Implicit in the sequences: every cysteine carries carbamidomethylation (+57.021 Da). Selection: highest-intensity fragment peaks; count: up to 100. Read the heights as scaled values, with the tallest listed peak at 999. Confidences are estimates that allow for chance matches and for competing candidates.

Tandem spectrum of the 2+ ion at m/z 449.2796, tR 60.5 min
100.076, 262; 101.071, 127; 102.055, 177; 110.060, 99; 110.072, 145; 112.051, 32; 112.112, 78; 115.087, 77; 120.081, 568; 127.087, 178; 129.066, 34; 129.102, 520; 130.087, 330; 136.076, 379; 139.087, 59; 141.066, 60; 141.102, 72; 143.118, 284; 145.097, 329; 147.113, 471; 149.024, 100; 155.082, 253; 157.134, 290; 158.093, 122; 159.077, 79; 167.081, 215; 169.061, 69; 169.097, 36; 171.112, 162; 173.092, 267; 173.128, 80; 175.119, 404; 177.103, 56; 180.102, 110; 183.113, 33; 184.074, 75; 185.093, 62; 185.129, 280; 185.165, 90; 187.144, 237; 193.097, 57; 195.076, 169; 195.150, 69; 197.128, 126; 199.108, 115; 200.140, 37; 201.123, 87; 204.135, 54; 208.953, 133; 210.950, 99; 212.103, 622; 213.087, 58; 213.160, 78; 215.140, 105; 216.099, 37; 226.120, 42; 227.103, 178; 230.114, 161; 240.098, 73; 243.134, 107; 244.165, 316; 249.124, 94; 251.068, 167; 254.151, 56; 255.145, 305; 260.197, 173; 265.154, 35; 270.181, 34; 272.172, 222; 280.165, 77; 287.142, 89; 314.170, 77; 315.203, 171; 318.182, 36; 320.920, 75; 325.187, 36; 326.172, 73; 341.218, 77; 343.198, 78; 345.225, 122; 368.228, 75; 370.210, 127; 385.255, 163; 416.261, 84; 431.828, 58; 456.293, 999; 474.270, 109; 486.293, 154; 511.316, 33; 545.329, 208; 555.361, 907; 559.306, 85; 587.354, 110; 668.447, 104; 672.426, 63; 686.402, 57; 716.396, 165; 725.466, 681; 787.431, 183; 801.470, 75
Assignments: 175.119 (y(1) +R) | 272.172 (y(2) +P) | 385.255 (y(3) +L) | 456.293 (y(4) +A) | 555.361 (y(5) +V) | 668.447 (y(6) +L) | 725.466 (y(7) +G) | 173.092 (b(2) +AT) | 230.114 (b(3) +G) | 343.198 (b(4) +L) | 158.093 (y(1)-NH3) | 255.145 (y(2)-NH3) | 368.228 (y(3)-NH3) | 155.082 (b(2)-H2O) | 212.103 (b(3)-H2O) | 325.187 (b(4)-H2O) | 145.097 (a(2)) | 315.203 (a(4)) | 270.181 (GLV internal) | 341.218 (GLVA internal)
Possible peptides: {"ATGLVALPR": "firm"}
PTMs: none
Formula: C40H72N12O11
Intensity explained: 37%
Cleavages seen: 7 of 8
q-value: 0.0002
Protein's organism: Chlorella vulgaris
Observed mass: 896.545 Da

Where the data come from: The sample comes from Chlorella vulgaris. The sample: material: whole cells; treatment: spark discharge; extract: pellet; time: directly processed. Peptides were generated by digestion with trypsin. The spectra come from Q Exactive, and fragmentation was by HCD.